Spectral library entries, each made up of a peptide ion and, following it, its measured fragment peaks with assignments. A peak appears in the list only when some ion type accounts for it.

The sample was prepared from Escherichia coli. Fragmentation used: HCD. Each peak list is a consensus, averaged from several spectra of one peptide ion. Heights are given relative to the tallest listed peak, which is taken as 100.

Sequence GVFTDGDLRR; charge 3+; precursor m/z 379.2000
(112.087,5) [immonium R-NH3];
(120.081,86) [immonium F];
(129.102,100) [a2];
(157.097,12) [b2];
(158.093,4) [y1-NH3];
(175.119,27) [y1];
(214.142,3) [y3-NH3++];
(217.082,3) [int(TD)];
(221.128,15) [int(FT-CO)];
(222.656,50) [y3++];
(231.113,2) [int(FT-H2O)];
(249.123,5) [int(FT)];
(308.680,47) [y5++];
(314.193,2) [y2-NH3];
(366.193,9) [y6++];
(407.712,3) [y7-H2O++];
(416.717,28) [y7++];
(427.277,6) [y3-NH3];
(442.237,3) [int(GDLR)];
(444.304,3) [y3];
(481.246,5) [b9++];
(490.251,45) [y8++];
(599.324,6) [y5-NH3];
(714.352,9) [y6-NH3];
(731.379,3) [y6];
(815.401,6) [y7-NH3]
Chance of being right: 99%

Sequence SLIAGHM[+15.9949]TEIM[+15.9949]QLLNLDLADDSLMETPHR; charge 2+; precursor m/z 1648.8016
(101.071,50) [immonium Q];
(104.053,96) [immonium M];
(110.072,21) [immonium H];
(173.128,64) [a2];
(175.119,54) [y1];
(183.113,16) [b2-H2O];
(201.123,66) [b2];
(217.135,12) [int(LM-CO)];
(245.131,11) [int(LM)];
(296.196,10) [b3-H2O];
(312.177,13) [y2];
(314.207,14) [b3];
(343.161,37) [int(NLD)];
(392.203,13) [y3-NH3];
(409.230,100) [y3];
(510.278,71) [y4];
(551.330,12) [a6];
(579.327,19) [b6];
(639.321,60) [y5];
(770.359,69) [y6];
(883.447,23) [y7];
(970.477,39) [y8];
(1085.504,28) [y9];
(1200.531,47) [y10];
(1271.568,46) [y11];
(1384.653,16) [y12];
(1499.678,16) [y13]
Chance of being right: 99%